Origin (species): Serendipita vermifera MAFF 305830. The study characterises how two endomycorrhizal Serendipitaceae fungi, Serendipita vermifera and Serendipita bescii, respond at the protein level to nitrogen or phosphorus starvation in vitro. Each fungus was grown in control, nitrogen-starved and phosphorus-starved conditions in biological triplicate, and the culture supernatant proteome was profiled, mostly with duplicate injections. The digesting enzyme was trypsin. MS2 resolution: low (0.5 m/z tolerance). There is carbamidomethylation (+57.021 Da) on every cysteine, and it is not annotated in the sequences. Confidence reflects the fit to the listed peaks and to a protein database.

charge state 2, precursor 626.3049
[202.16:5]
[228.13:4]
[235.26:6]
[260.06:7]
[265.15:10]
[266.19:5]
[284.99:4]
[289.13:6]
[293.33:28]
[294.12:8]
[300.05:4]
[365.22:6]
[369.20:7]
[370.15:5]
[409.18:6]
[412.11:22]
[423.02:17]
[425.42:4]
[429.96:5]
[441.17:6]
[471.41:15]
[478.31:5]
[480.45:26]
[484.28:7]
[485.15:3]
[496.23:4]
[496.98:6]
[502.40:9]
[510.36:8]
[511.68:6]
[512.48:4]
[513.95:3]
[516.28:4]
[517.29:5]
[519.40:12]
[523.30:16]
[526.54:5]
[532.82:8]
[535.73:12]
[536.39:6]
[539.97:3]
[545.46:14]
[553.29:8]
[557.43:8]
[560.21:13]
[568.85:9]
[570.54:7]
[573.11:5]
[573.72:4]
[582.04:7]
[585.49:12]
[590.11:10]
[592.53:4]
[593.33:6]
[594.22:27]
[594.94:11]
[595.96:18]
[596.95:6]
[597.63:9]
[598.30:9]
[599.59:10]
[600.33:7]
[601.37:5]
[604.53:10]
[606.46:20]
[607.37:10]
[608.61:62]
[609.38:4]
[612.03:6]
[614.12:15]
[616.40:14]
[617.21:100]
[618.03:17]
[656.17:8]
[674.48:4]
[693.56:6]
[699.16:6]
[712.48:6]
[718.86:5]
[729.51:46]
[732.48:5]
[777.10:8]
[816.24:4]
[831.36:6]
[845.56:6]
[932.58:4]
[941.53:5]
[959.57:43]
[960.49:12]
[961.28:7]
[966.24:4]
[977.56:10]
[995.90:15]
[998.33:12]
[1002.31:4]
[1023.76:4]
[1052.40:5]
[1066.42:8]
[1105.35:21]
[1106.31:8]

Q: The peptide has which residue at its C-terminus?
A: Lysine (K).

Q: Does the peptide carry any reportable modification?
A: No, nothing to report.

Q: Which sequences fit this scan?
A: YEDDVAFHKK (confidence 0.99)

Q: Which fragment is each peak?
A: 412.11 -> y(3) | 729.51 -> y(6) | 423.02 -> y(7)^2 | 959.57 -> y(8) | 293.33 -> b(2) | 523.30 -> b(4) | 977.56 -> b(8) | 712.48 -> y(6)-NH3 | 941.53 -> y(8)-H2O | 265.15 -> a(2) | 480.45 -> y(8)^2 or b(8)-H2O^2 | 617.21 -> prec-H2O^2 | 960.49 -> y(8) iso1

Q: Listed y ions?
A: y3, y6, y7 and y8.

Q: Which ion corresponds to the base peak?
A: m/z 617.21 = prec-H2O^2; the whole peptide after loss of water.

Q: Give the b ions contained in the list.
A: b2, b4 and b8.

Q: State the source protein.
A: Alpha-1,4 glucan phosphorylase (M408DRAFT_15942, A0A0C3BAQ6), residues 550 to 559.